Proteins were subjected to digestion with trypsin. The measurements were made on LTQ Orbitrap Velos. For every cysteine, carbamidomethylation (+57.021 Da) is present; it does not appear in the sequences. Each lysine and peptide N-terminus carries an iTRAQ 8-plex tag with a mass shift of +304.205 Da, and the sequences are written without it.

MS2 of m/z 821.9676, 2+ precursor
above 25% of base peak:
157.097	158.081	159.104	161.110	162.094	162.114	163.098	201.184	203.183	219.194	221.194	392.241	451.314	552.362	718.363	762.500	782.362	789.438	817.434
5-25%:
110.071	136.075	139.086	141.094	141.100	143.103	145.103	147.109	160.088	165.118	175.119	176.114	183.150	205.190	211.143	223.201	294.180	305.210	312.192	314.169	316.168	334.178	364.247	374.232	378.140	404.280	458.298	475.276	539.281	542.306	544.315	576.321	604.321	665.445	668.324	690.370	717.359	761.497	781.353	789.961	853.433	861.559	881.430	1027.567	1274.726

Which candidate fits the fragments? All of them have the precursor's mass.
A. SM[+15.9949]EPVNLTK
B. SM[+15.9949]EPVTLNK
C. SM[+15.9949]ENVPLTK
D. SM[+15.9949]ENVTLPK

C, sequence SM[+15.9949]ENVPLTK.

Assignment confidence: 0.99
Peak assignments: 762.500 y(4) | 718.363 b(4)-CH4SO | 817.434 b(5)-CH4SO | 782.362 b(4) | 451.314 y(1) | 392.241 b(1) | 552.362 y(2) | 881.430 b(5) | 305.210 cleaved tag | 853.433 a(5) | 604.321 b(3)-CH4SO | 475.276 b(2)-CH4SO | 544.315 y(7)-NH3^2 | 789.961 precursor-CH4SO^2 | 312.192 int PLT | 364.247 a(1) | 668.324 b(3) | 861.559 y(5) | 294.180 int PLT-H2O | 539.281 b(2) | 665.445 y(3) | 1027.567 b(7)-CH4SO